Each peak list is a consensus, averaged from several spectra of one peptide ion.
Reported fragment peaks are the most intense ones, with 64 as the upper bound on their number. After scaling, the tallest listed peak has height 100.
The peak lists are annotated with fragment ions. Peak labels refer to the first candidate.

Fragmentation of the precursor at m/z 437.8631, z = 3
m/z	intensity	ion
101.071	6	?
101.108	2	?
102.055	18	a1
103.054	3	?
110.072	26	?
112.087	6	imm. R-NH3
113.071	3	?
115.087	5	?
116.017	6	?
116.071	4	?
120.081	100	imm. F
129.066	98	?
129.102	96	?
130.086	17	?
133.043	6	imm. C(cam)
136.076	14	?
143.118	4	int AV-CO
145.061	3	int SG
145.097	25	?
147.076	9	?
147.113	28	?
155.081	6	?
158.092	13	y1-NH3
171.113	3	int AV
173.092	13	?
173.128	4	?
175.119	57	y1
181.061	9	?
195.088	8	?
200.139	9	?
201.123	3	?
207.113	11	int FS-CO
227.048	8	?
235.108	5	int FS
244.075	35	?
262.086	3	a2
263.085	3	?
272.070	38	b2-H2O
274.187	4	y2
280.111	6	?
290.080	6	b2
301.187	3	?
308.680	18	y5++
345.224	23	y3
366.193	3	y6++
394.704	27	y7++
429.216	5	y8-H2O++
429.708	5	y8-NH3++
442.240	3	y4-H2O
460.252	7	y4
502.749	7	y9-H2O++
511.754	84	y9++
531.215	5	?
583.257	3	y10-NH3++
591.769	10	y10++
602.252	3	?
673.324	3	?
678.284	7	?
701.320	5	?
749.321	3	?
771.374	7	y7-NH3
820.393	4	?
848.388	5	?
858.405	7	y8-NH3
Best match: EC(cam)FSGDRDAVR
Confidence: 0.99
Alternatives: none close
PTMs: carbamidomethylation on C2; Calculated mass: 1310.5673 Da; Intensity explained: 50%; Cleavages seen: 9 of 10; Protein's organism: Escherichia coli; Order not shown by the fragments: F3-S4

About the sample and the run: The sample was prepared from Escherichia coli. MS/MS fragmentation: HCD.